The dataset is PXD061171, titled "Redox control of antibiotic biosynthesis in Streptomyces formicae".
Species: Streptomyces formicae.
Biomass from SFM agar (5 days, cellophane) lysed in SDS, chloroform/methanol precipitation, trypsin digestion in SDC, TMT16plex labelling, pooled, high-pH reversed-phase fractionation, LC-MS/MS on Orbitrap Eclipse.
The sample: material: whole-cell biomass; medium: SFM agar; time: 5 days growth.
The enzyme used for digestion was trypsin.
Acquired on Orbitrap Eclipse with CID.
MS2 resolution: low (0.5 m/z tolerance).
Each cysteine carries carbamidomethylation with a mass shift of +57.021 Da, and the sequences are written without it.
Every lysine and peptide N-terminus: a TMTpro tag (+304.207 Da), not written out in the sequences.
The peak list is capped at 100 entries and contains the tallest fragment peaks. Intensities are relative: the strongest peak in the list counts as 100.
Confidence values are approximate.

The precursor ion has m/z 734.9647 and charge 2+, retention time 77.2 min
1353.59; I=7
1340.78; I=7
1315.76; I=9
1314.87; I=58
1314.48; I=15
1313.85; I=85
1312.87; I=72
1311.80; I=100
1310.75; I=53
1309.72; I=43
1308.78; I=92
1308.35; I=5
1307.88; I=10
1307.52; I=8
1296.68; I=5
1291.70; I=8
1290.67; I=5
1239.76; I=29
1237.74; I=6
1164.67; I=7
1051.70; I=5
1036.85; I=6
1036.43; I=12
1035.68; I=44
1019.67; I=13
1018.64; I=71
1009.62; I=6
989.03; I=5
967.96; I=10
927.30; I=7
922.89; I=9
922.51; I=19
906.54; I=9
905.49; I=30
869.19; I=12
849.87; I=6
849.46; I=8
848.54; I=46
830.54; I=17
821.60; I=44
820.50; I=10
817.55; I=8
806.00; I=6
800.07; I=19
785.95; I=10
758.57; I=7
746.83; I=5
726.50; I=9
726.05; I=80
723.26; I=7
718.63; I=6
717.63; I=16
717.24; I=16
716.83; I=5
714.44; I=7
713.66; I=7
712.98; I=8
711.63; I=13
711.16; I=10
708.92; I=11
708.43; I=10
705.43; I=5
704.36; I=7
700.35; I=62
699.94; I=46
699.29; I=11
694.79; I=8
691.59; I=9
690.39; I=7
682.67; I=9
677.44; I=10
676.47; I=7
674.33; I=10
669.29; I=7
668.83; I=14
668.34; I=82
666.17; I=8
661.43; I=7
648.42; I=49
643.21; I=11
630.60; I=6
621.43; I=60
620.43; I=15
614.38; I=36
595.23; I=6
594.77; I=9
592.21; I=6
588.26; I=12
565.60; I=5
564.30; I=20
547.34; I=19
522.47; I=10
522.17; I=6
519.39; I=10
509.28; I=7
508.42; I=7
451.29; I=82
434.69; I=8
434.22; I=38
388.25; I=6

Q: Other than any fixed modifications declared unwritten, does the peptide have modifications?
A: No.

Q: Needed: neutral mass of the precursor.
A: 1467.915 Da, i.e. (m/z − 1.00728) × 2.

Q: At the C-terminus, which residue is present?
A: Lysine (K)

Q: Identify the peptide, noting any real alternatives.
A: ELTSLGLK
How sure: 0.99
Runners-up: nothing close

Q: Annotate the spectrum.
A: 434.22 -> b1, 451.29 -> y1, 519.39 -> a2, 547.34 -> b2, 564.30 -> y2, 620.43 -> a3, 621.43 -> y3, 648.42 -> b3, 726.05 -> precursor-18(2+), 820.50 -> a5, 821.60 -> y5, 830.54 -> b5-18, 848.54 -> b5, 849.46 -> b5 iso1, 905.49 -> b6, 906.54 -> b6 iso1, 922.51 -> y6, 1018.64 -> b7, 1019.67 -> b7 iso1, 1035.68 -> y7

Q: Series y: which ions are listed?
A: y1, y2, y3, y5, y6 and y7.

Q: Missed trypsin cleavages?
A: It has none.